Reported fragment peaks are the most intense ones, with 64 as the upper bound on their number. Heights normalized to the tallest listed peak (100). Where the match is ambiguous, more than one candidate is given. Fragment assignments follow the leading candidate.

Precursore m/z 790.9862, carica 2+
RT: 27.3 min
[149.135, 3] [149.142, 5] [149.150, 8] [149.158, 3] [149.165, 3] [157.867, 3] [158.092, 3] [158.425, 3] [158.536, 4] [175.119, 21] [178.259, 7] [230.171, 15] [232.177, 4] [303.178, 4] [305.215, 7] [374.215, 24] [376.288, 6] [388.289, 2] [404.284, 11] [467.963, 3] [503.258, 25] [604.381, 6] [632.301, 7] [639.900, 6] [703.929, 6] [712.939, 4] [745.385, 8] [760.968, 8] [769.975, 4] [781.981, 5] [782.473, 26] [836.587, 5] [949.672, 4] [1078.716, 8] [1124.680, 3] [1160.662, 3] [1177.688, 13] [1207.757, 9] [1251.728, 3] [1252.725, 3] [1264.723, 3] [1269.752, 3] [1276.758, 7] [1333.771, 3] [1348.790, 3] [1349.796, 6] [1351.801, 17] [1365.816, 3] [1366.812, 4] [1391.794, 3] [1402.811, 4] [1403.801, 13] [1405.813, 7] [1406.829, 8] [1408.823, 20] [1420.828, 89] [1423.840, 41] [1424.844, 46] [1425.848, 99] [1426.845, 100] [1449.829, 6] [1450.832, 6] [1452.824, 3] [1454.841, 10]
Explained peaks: 782.473 -> parent-NH3²⁺, 503.258 -> y4, 374.215 -> y3, 175.119 -> y1, 1177.688 -> y7, 404.284 -> b1, 1207.757 -> b5, 1078.716 -> b4, 745.385 -> y6, 305.215 -> whole tag, 632.301 -> y5, 604.381 -> b5²⁺, 703.929 -> b7²⁺, 376.288 -> a1, 639.900 -> b6²⁺, 836.587 -> b2, 781.981 -> parent-H2O²⁺, 949.672 -> b3, 303.178 -> y2, 1160.662 -> y7-NH3, 158.092 -> y1-NH3
Call: (tmtpro)-VK(tmtpro)LEEAQR
Match probability: 0.99
Modified residues: a TMTpro tag on the N-terminus and a TMTpro tag on K2; Chemical formula: C57[13C]14H123N15[15N]4O20; Calculated monoisotopic mass: 1579.9543 Da; Share of listed intensity explained: 26%; Bonds covered: 7 of 7; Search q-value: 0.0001; Protein: Myosin-6 (Myh6, Q02566); Taxon: Mus musculus; Order not shown by the fragments: none

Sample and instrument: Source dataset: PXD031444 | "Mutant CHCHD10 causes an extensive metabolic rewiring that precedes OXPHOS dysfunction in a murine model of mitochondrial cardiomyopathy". Source organism: Mus musculus. Sample details: material: heart. The enzyme used for digestion was trypsin. Which instrument and fragmentation? Orbitrap Fusion Lumos and HCD.